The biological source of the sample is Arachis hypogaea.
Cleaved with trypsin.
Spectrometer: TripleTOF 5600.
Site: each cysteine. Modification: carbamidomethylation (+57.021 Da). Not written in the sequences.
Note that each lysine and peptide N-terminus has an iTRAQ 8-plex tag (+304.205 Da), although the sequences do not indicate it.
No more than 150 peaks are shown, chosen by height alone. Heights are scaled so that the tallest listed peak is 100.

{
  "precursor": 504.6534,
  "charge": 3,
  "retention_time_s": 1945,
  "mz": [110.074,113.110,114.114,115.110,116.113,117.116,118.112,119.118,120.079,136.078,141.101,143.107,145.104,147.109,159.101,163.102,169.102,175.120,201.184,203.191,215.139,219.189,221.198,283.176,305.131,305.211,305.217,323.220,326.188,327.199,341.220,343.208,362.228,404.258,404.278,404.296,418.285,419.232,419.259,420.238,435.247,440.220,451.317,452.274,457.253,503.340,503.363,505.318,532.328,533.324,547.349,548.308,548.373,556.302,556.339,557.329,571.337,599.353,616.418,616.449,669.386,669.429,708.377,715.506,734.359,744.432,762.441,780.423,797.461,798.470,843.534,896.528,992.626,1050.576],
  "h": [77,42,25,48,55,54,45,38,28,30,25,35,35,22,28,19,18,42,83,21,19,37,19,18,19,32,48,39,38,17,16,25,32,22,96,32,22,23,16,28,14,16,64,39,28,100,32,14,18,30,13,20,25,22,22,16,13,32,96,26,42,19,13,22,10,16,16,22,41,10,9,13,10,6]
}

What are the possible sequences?
VVLVQIVNPAR (99%)

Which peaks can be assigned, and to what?
404.278 = b1 | 116.113 = tag reporter | 117.116 = tag reporter | 115.110 = tag reporter | 118.112 = tag reporter | 113.110 = tag reporter | 175.120 = y1 | 797.461 = y7 | 326.188 = y3-NH3 | 119.118 = tag reporter | 305.211 = cleaved tag | 457.253 = y4 | 114.114 = tag reporter | 343.208 = y3 | 715.506 = b4 | 780.423 = y7-NH3 | 440.220 = y4-NH3 | 896.528 = y8 | 798.470 = y7 isotope

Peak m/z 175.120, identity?
m/z 175.120 is labelled y1, which refers to the last residue (R), charge 1+.